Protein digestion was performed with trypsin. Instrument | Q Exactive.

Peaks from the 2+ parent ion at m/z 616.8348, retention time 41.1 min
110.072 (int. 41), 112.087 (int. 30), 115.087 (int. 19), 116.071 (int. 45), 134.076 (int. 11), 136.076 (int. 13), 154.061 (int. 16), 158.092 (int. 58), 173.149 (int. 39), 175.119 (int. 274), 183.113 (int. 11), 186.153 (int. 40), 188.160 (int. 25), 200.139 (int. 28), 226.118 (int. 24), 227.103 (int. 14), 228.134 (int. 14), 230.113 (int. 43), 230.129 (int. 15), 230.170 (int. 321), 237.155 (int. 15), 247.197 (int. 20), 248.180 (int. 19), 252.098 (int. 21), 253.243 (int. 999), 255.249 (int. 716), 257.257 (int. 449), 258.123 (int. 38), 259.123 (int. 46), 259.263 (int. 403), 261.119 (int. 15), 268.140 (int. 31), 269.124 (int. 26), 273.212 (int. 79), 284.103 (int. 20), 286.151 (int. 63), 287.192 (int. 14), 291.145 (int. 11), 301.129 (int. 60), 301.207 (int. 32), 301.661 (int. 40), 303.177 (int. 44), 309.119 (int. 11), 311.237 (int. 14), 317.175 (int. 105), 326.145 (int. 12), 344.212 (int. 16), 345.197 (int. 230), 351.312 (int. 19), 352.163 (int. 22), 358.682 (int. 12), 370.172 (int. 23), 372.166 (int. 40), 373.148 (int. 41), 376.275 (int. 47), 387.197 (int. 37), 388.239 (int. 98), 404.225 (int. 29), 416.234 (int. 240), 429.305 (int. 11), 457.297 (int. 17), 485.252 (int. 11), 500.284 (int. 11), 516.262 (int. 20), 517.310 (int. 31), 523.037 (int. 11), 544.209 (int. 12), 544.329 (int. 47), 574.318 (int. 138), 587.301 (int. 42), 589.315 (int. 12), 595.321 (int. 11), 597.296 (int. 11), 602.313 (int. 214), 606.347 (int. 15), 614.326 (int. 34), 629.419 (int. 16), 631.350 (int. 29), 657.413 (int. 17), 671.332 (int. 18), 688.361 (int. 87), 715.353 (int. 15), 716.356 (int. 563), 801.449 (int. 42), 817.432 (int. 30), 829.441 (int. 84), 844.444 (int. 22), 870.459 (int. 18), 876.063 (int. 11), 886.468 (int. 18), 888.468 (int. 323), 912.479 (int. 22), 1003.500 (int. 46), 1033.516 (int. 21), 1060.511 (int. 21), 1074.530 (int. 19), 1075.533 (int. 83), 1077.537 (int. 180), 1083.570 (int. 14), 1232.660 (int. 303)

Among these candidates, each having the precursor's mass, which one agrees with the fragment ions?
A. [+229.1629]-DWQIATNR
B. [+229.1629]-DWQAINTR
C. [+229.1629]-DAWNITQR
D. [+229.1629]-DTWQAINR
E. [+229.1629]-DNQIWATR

Pick C, [+229.1629]-DAWNITQR. Totals of matched b and y ions: 3 for A, 3 for B, 12 for C, 3 for D and 5 for E.

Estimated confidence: 0.99
Ions assigned: 112.087 is Imm-R-NH3, 158.092 is y1-NH3, 175.119 is y1, 230.170 is whole tag, 286.151 is y2-NH3, 303.177 is y2, 345.197 is b1, 372.166 is internal-AWN, 387.197 is y3-NH3, 388.239 is a2, 404.225 is y3, 416.234 is b2, 485.252 is internal-AWNI, 500.284 is y4-NH3, 517.310 is y4, 574.318 is a3, 602.313 is b3, 614.326 is y5-NH3, 631.350 is y5, 688.361 is a4, 716.356 is b4, 801.449 is a5, 817.432 is y6, 829.441 is b5, 870.459 is y7-H2O, 888.468 is y7, 912.479 is b6-H2O, 1232.660 is p